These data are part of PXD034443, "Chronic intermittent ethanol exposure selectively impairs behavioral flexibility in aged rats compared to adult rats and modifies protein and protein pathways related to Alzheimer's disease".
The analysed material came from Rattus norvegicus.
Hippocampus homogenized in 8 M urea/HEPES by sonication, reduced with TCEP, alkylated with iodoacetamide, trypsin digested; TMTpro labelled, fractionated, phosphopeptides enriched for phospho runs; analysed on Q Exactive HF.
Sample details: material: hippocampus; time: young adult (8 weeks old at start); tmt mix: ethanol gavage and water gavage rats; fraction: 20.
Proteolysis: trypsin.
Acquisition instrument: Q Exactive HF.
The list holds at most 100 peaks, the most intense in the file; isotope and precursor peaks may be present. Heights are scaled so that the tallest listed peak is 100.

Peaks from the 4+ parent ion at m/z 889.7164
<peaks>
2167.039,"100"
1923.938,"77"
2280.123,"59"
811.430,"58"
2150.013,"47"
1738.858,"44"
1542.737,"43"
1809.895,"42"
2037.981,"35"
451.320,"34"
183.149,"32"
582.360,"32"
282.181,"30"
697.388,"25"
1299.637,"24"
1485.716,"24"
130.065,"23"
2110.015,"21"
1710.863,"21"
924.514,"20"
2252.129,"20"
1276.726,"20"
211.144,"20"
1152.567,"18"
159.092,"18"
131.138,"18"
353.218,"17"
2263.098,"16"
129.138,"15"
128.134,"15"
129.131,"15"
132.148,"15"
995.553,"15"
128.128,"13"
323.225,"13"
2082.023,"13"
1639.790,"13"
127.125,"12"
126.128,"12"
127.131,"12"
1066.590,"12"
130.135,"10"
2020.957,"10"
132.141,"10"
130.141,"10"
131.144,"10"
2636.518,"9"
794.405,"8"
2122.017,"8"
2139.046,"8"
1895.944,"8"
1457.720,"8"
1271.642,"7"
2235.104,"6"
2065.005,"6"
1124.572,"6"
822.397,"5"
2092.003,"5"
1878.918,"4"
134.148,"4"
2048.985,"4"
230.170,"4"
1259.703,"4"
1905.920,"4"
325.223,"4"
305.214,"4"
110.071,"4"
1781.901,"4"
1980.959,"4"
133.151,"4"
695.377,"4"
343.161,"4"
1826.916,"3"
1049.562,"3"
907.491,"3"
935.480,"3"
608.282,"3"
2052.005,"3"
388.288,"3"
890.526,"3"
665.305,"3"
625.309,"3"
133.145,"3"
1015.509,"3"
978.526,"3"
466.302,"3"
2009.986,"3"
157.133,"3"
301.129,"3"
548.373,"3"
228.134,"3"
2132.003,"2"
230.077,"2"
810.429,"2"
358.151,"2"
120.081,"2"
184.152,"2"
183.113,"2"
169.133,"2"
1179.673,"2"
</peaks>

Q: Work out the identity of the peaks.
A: y1 +K(tmtpro) = 451.320, y2 +M = 582.360, y3 +D = 697.388, y4 +N = 811.430, y5 +I = 924.514, y6 +A = 995.553, y7 +A = 1066.590, y8 +I = 1179.673, y9 +P = 1276.726, b6 = 1015.509, b7 +H = 1152.567, b8 +F = 1299.637, b9 +W = 1485.716, b10 +G = 1542.737, b11 +P = 1639.790, b12 +V = 1738.858, b13 +A = 1809.895, b14 +N = 1923.938, b15 +W = 2110.015, b16 +G = 2167.039, b17 +L = 2280.123, y4-NH3 = 794.405, y5-NH3 = 907.491, y6-NH3 = 978.526, y7-NH3 = 1049.562, y9-NH3 = 1259.703, b14-H2O = 1905.920, b15-H2O = 2092.003, b16-NH3 = 2150.013, b17-NH3 = 2263.098, a7 = 1124.572, a8 = 1271.642, a9 = 1457.720, a12 = 1710.863, a13 = 1781.901, a14 = 1895.944, a15 = 2082.023, a16 = 2139.046, a17 = 2252.129, int. LP-CO = 183.149, int. LP = 211.144, int. IN = 228.134, int. ND = 230.077, int. PIA = 282.181, int. NW = 301.129, int. IND = 343.161, int. PIAA = 353.218, int. NWG = 358.151, int. PIAAI = 466.302, int. PVANWG = 625.309, imm H = 110.071, imm F = 120.081, imm W = 159.092, tag ion = 305.214, reporter = 126.128, reporter = 127.125, reporter = 127.131, reporter = 128.128, reporter = 128.134, reporter = 129.131, reporter = 129.138, reporter = 130.135, reporter = 130.141, reporter = 131.138, reporter = 131.144, reporter = 132.141, reporter = 132.148, reporter = 133.145, reporter = 133.151, reporter = 134.148, int. LP-CO isotope = 184.152

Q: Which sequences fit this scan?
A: (tmtpro)-DYLMSTHFWGPVANWGLPIAAINDMK(tmtpro), 99%

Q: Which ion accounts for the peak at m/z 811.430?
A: m/z 811.430 is labelled y4, which refers to the last 4 residues (NDMK), charge 1+.

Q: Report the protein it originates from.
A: Mitochondrial pyruvate carrier 1 (Mpc1, P63031), residues 20 to 45.